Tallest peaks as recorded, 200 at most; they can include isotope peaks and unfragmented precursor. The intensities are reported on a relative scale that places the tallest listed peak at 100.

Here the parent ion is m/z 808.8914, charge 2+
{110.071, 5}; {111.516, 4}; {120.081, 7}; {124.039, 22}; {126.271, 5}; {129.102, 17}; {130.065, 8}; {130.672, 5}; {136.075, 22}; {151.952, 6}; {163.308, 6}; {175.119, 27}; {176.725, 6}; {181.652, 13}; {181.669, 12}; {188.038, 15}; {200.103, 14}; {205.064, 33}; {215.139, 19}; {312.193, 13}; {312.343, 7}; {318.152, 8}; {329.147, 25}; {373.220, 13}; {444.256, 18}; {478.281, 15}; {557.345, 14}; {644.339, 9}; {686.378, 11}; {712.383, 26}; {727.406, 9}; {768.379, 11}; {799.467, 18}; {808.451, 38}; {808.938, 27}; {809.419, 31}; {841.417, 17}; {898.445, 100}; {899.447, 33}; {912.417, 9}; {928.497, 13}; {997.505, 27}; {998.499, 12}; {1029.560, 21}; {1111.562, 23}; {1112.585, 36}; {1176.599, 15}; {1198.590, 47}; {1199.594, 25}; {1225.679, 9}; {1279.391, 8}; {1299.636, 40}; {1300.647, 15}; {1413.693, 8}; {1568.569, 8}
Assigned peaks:
898.445  y8
1198.590  y11
1299.636  y12
899.447  y8+i
205.064  b2
997.505  y9
175.119  y1
712.383  y6
1199.594  y11+i
1111.562  y10
136.075  immonium Y
215.139  internal-LT
841.417  y7
1300.647  y12+i
478.281  y4
318.152  b3
120.081  immonium F
Proposed sequence: GM(+15.99)LTSNVGEAYGFVR
Match confidence: 99%
Matched intensity: 48% | Bond coverage: 10 of 14 | Source protein: Uncharacterized GMC-type oxidoreductase Rv1279 (Rv1279, P9WMV5) | Stretches of unproven order: G1-M2, A10-Y11, G12-V14

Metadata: Material from Mycobacterium tuberculosis H37Rv was analysed. Peptides were produced with trypsin as the protease. The measurements were made on Orbitrap Eclipse.